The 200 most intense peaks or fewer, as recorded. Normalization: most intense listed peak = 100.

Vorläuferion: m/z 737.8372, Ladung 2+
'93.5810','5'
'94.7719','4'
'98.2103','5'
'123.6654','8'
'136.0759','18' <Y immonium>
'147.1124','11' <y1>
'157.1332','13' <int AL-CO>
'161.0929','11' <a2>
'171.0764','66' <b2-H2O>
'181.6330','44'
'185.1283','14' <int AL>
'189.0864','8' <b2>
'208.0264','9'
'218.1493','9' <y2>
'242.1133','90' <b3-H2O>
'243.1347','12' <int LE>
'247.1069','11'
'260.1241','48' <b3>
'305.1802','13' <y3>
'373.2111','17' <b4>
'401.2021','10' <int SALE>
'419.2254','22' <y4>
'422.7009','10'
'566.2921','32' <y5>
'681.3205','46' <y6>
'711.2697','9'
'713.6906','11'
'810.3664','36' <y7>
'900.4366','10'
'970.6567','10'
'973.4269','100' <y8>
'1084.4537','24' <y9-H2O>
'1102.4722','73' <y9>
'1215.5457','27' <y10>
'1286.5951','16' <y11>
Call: TSALEYEDFNSAK [99%]
Modified residues: none; Elemental formula: C64H95N15O25; Mass error: -1.7 ppm; Share of listed intensity explained: 84%; Backbone bonds with an ion: 11 of 12; Precursor neutral mass: 1473.660 Da; Order taken from the database: T1-S2

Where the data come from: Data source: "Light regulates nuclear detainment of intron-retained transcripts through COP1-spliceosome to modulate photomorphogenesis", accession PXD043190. Sampled organism(s): Arabidopsis thaliana. For digestion, trypsin was used. Instrument: Orbitrap Fusion (fragmentation by HCD).